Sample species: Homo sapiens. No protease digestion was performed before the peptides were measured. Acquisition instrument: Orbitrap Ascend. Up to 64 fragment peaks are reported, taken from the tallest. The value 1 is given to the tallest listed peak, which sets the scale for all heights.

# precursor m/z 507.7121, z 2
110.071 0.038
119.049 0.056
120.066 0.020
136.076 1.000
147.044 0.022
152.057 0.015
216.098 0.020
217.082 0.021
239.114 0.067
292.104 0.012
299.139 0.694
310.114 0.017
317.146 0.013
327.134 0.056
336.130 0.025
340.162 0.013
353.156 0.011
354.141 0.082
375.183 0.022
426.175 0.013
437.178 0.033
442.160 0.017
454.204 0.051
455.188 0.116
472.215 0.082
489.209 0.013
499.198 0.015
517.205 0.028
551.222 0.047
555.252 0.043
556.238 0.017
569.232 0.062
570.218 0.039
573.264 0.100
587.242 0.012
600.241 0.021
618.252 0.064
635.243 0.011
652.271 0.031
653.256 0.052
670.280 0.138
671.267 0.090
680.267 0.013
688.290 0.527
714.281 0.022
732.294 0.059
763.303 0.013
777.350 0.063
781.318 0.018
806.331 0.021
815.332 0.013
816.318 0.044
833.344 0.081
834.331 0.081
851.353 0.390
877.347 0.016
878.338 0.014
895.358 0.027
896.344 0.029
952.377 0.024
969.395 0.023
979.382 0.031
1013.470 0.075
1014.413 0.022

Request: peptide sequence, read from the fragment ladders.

The 2+ precursor at m/z 507.7121 corresponds to a neutral mass of 1013.410 Da.

y series, C-terminal end first, starting from the mass of water plus a proton (19.018):
y1 120.066: +101.048 = T
y(n) 472.215: +352.149 = a stretch that the mass alone does not identify
y(n) 573.264: +101.049 = T
y(n) 688.290: +115.026 = D
y(n) 851.353: +163.063 = Y
Remainder from the last y ion to MH+: 163.06 = Y

In the b series, reading runs from the N-terminus and begins at a proton (1.007):
b2 327.134: +326.127 = a gap consistent with Y + Y
b3 442.160: +115.026 = D
b5 680.267: +238.107 = possibly H + T
b6 781.318: +101.051 = T
b7 895.358: +114.040 = N
Taking water and the last b ion from MH+ leaves 101.05 = T

Joining the ladders at b 680.267 and y 472.215: 137.06 = H

The matching peptide is YYDTHTNT; 1013.409 Da is its calculated mass.

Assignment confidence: high, 99%
Fragment ions:
imm(Y) 136.08
a2 299.14
y6 688.29
y7 851.35
y6-H2O 670.28
y4-NH3 455.19
y5 573.26
y6-NH3 671.27
int DTH 354.14
y4 472.22
y7-NH3 834.33
y7-H2O 833.34
int TH 239.11
b2 327.13
y4-H2O 454.20
y5-H2O 555.25
imm(H) 110.07
a5 652.27
int YDTH 517.21
b7 895.36
int DTH-H2O 336.13
precursor 1014.41
y2-NH3 217.08
y2-H2O 216.10
y1 120.07
b6 781.32
b3 442.16
y5-NH3 556.24
b7-H2O 877.35
precursor-NH3^2 499.20
b7-NH3 878.34
b6-H2O 763.30
y3-H2O 317.15
b5 680.27
int THT 340.16
int HTN 353.16